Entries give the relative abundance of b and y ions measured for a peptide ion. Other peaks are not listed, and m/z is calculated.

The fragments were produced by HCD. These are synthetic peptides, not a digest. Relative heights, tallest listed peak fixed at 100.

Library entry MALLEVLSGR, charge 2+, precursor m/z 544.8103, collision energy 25
<peaks>
175.119, 1.00 (y1)
203.085, 54.98 (b2)
232.140, 9.00 (y2)
316.169, 66.99 (b3)
319.172, 26.00 (y3)
387.229, 4.00 (y7++)
429.253, 16.00 (b4)
432.257, 35.01 (y4)
443.771, 17.00 (y8++)
479.290, 2.00 (y9++)
531.325, 45.00 (y5)
558.296, 12.00 (b5)
657.364, 11.00 (b6)
660.367, 100.00 (y6)
770.448, 4.00 (b7)
773.452, 66.99 (y7)
857.480, 1.00 (b8)
886.536, 38.99 (y8)
957.573, 14.00 (y9)
</peaks>

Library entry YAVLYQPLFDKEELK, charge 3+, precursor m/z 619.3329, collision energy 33
<peaks>
147.113, 11.00 (y1)
235.108, 75.98 (b2)
260.197, 11.00 (y2)
334.176, 20.00 (b3)
389.239, 1.00 (y3)
447.260, 5.00 (b4)
454.740, 2.00 (y7++)
511.282, 1.00 (y8++)
518.282, 4.00 (y4)
559.808, 31.01 (y9++)
623.838, 1.00 (y10++)
646.377, 13.00 (y5)
705.369, 12.00 (y11++)
738.382, 1.00 (b6)
761.404, 8.00 (y6)
761.911, 12.00 (y12++)
811.445, 5.00 (y13++)
846.964, 1.00 (y14++)
908.472, 21.00 (y7)
1021.556, 7.00 (y8)
1118.609, 100.00 (y9)
1246.668, 4.00 (y10)
1409.731, 6.00 (y11)
</peaks>

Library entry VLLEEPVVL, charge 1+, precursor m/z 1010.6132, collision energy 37
<peaks>
132.102, 2.00 (y1)
213.160, 100.00 (b2)
231.170, 34.01 (y2)
326.244, 25.00 (b3)
330.239, 2.00 (y3)
427.292, 25.00 (y4)
455.286, 11.00 (b4)
556.334, 3.00 (y5)
584.329, 3.00 (b5)
681.382, 2.00 (b6)
</peaks>

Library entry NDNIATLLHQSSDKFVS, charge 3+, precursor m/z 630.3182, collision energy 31
<peaks>
106.050, 5.00 (y1)
205.118, 11.00 (y2)
230.077, 100.00 (b2)
344.120, 56.01 (b3)
352.187, 3.00 (y3)
457.204, 13.00 (b4)
480.282, 5.00 (y4)
496.762, 1.00 (b9++)
517.749, 15.00 (y9++)
528.241, 2.00 (b5)
574.291, 10.00 (y10++)
595.309, 2.00 (y5)
630.833, 11.00 (y11++)
681.357, 23.00 (y12++)
682.341, 6.00 (y6)
716.875, 46.00 (y13++)
769.373, 9.00 (y7)
773.417, 11.00 (y14++)
830.439, 9.00 (y15++)
887.952, 4.00 (y16++)
897.431, 6.00 (y8)
1034.490, 10.00 (y9)
1147.574, 4.00 (y10)
1260.658, 1.00 (y11)
1361.706, 2.00 (y12)
</peaks>

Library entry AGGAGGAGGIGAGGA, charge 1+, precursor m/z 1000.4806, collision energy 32
<peaks>
129.066, 10.00 (b2)
147.076, 17.00 (y2)
186.087, 42.99 (b3)
204.098, 45.00 (y3)
257.124, 41.99 (b4)
275.135, 23.00 (y4)
314.146, 87.99 (b5)
332.156, 79.00 (y5)
371.167, 100.00 (b6)
442.204, 38.99 (b7)
445.241, 46.00 (y6)
499.226, 31.01 (b8)
502.262, 29.00 (y7)
556.247, 95.02 (b9)
559.283, 56.01 (y8)
630.321, 12.00 (y9)
669.331, 68.02 (b10)
687.342, 12.00 (y10)
726.353, 35.01 (b11)
744.363, 23.00 (y11)
797.390, 27.00 (b12)
854.411, 18.01 (b13)
929.444, 9.00 (y14)
</peaks>

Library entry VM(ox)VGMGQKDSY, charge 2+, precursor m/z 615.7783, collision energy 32
<peaks>
182.081, 40.99 (y1)
247.111, 100.00 (b2)
269.113, 23.00 (y2)
346.180, 16.00 (b3)
403.201, 12.00 (b4)
512.235, 45.00 (y4)
534.241, 12.00 (b5)
640.294, 7.00 (y5)
697.315, 38.99 (y6)
828.356, 16.00 (y7)
885.377, 66.99 (y8)
984.445, 77.00 (y9)
1049.475, 6.00 (b10)
1131.481, 9.00 (y10)
</peaks>

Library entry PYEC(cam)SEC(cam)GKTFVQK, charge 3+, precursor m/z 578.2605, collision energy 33
<peaks>
147.113, 62.99 (y1)
261.123, 64.01 (b2)
275.171, 38.99 (y2)
374.240, 24.00 (y3)
390.166, 39.99 (b3)
404.240, 2.00 (y7++)
484.255, 25.00 (y8++)
521.308, 18.99 (y4)
548.776, 4.00 (y9++)
550.197, 18.01 (b4)
592.292, 15.00 (y10++)
606.737, 14.00 (b10++)
622.356, 37.99 (y5)
637.229, 10.00 (b5)
672.308, 73.00 (y11++)
680.271, 10.00 (b11++)
729.805, 4.00 (b12++)
736.829, 89.99 (y12++)
750.451, 7.00 (y6)
766.271, 17.00 (b6)
807.472, 37.01 (y7)
818.361, 100.00 (y13++)
926.302, 6.00 (b7)
967.503, 32.01 (y8)
983.323, 4.00 (b8)
1096.546, 11.00 (y9)
1111.418, 5.00 (b9)
1183.578, 23.00 (y10)
1212.466, 3.00 (b10)
1343.608, 10.00 (y11)
</peaks>

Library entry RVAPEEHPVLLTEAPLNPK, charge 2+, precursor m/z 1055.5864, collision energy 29
<peaks>
147.113, 6.00 (y1)
244.166, 62.01 (y2)
358.208, 34.01 (y3)
508.270, 9.00 (b9++)
553.309, 13.00 (b5)
564.812, 24.00 (b10++)
568.345, 75.00 (y5)
621.354, 20.00 (b11++)
639.382, 33.01 (y6)
682.352, 24.00 (b6)
736.399, 26.00 (b13++)
768.425, 10.00 (y7)
771.917, 85.01 (b14++)
819.411, 41.99 (b7)
820.444, 23.00 (b15++)
869.473, 13.00 (y8)
876.986, 36.01 (b16++)
934.007, 100.00 (b17++)
982.557, 12.00 (y9)
1015.532, 13.00 (b9)
1128.616, 12.00 (b10)
1241.700, 23.00 (b11)
1291.762, 18.01 (y12)
1342.748, 7.00 (b12)
1428.821, 9.00 (y13)
1471.790, 34.01 (b13)
1542.828, 62.01 (b14)
1752.964, 10.00 (b16)
1867.007, 11.00 (b17)
</peaks>

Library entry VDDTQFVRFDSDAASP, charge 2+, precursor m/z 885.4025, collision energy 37
<peaks>
116.071, 100.00 (y1)
203.103, 68.02 (y2)
215.103, 14.00 (b2)
274.140, 1.00 (y3)
330.130, 14.00 (b3)
431.177, 10.00 (b4)
559.236, 6.00 (b5)
706.304, 6.00 (b6)
713.318, 2.00 (b12++)
805.373, 3.00 (b7)
961.474, 10.00 (b8)
965.432, 5.00 (y9)
1064.501, 3.00 (y10)
1108.542, 3.00 (b9)
1223.569, 16.00 (b10)
1310.601, 2.00 (b11)
1339.628, 2.00 (y12)
1425.628, 35.01 (b12)
1440.675, 3.00 (y13)
1496.665, 8.00 (b13)
1567.702, 6.00 (b14)
1654.734, 3.00 (b15)
</peaks>

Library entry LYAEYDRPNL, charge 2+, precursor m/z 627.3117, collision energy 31
<peaks>
277.155, 28.00 (b2)
343.198, 5.00 (y3)
348.192, 8.00 (b3)
477.234, 1.00 (b4)
499.299, 10.00 (y4)
614.326, 12.00 (y5)
777.389, 33.01 (y6)
906.432, 32.01 (y7)
911.426, 2.00 (b7)
977.469, 100.00 (y8)
1140.532, 13.00 (y9)
</peaks>

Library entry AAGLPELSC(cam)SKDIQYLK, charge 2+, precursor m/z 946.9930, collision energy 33
<peaks>
143.081, 8.00 (b2)
147.113, 11.00 (y1)
200.103, 64.01 (b3)
260.197, 9.00 (y2)
313.187, 14.00 (b4)
423.260, 12.00 (y3)
539.282, 6.00 (b6)
551.319, 7.00 (y4)
621.313, 2.00 (y10++)
652.366, 2.00 (b7)
664.403, 10.00 (y5)
677.855, 12.00 (y11++)
742.377, 5.00 (y12++)
779.430, 6.00 (y6)
790.903, 100.00 (y13++)
847.445, 4.00 (y14++)
875.956, 5.00 (y15++)
907.525, 4.00 (y7)
994.557, 9.00 (y8)
1154.587, 9.00 (y9)
1229.583, 4.00 (b12)
1241.620, 24.00 (y10)
1354.703, 11.00 (y11)
1483.746, 4.00 (y12)
1580.799, 38.99 (y13)
</peaks>

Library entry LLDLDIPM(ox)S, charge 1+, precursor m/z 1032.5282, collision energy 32
<peaks>
227.175, 7.00 (b2)
253.085, 8.00 (y2)
342.202, 18.99 (b3)
350.138, 100.00 (y3)
455.286, 4.00 (b4)
463.222, 3.00 (y4)
570.313, 26.00 (b5)
683.397, 3.00 (b6)
</peaks>

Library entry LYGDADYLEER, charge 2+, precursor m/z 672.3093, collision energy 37
<peaks>
175.119, 25.00 (y1)
277.155, 12.00 (b2)
304.162, 28.00 (y2)
334.176, 3.00 (b3)
433.204, 9.00 (y3)
449.203, 2.00 (b4)
546.288, 13.00 (y4)
635.267, 2.00 (b6)
709.352, 66.02 (y5)
824.378, 20.00 (y6)
895.416, 48.00 (y7)
1010.443, 16.00 (y8)
1067.464, 100.00 (y9)
1230.527, 22.00 (y10)
</peaks>